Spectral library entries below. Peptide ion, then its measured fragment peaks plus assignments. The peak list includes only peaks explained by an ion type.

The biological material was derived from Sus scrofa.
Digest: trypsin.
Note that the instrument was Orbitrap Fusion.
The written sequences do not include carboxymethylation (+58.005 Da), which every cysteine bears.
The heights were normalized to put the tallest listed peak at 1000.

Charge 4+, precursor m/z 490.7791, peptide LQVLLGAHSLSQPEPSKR
  175.120 -> 411 "y1"
  225.125 -> 111 "b2-NH3"
  242.151 -> 310 "b2"
  244.155 -> 99 "y4^2+"
  341.222 -> 94 "b3"
  357.204 -> 175 "y6^2+"
  487.302 -> 1000 "y4"
  697.372 -> 132 "y13^2+"
  713.399 -> 656 "y6"
  753.908 -> 190 "y14^2+"
  810.444 -> 290 "y15^2+"
  928.495 -> 139 "y8"
  1041.575 -> 77 "y9"
  1128.604 -> 113 "y10"
Match confidence: secure, 99%

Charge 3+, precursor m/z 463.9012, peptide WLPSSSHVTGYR
  136.076 -> 96 "imm Y"
  157.098 -> 197 "int PS-CO"
  159.092 -> 370 "imm W"
  167.082 -> 83 "int PS-H2O"
  175.120 -> 290 "y1"
  185.093 -> 117 "int PS"
  272.178 -> 1000 "a2"
  300.173 -> 100 "b2"
  366.696 -> 246 "y6^2+"
  395.207 -> 186 "y3"
  399.166 -> 70 "int SSSH"
  410.213 -> 160 "y7^2+"
  444.723 -> 75 "y8-H2O^2+"
  453.730 -> 229 "y8^2+"
  479.229 -> 93 "y4-NH3"
  496.254 -> 803 "y4"
  497.249 -> 617 "y9^2+"
  536.767 -> 99 "y10-H2O^2+"
  545.774 -> 745 "y10^2+"
  595.324 -> 669 "y5"
  732.386 -> 400 "y6"
  819.418 -> 320 "y7"
  906.451 -> 479 "y8"
  975.475 -> 68 "y9-H2O"
  993.485 -> 559 "y9"
Match confidence: secure, 99%

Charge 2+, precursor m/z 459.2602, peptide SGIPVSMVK
  117.067 -> 25 "a2"
  129.103 -> 61 "y1-H2O"
  130.087 -> 48 "y1-NH3"
  145.062 -> 60 "b2"
  147.114 -> 104 "y1"
  169.134 -> 207 "int PV-CO"
  187.109 -> 10 "int VS"
  191.086 -> 31 "int SM-CO"
  197.130 -> 112 "int PV"
  219.081 -> 60 "int SM"
  228.172 -> 17 "y2-H2O"
  230.151 -> 12 "a3"
  246.183 -> 100 "y2"
  258.147 -> 57 "b3"
  266.152 -> 60 "int PVS-H2O"
  284.162 -> 217 "int PVS"
  300.140 -> 29 "int VSM-H2O"
  318.150 -> 52 "int VSM"
  321.688 -> 10 "y6-H2O^2+"
  330.694 -> 444 "y6^2+"
  377.224 -> 72 "y3"
  415.204 -> 303 "int PVSM"
  417.219 -> 14 "int VSMV"
  446.246 -> 12 "y4-H2O"
  464.257 -> 404 "y4"
  514.273 -> 153 "int PVSMV"
  563.326 -> 172 "y5"
  642.368 -> 36 "y6-H2O"
  660.378 -> 1000 "y6"
  773.461 -> 11 "y7"
Match confidence: secure, 99%

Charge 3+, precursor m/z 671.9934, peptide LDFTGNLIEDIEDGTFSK
  201.124 -> 532 "a2"
  234.145 -> 234 "y2"
  381.215 -> 403 "y3"
  386.208 -> 246 "int TGNL"
  539.282 -> 604 "y5"
  648.303 -> 546 "b6"
  654.318 -> 532 "y6"
  744.365 -> 344 "b7-NH3"
  761.387 -> 569 "b7"
  765.343 -> 414 "y7-H2O"
  783.356 -> 919 "y7"
  896.430 -> 272 "y8"
  1011.479 -> 542 "y9"
  1140.514 -> 1000 "y10"
Match confidence: secure, 99%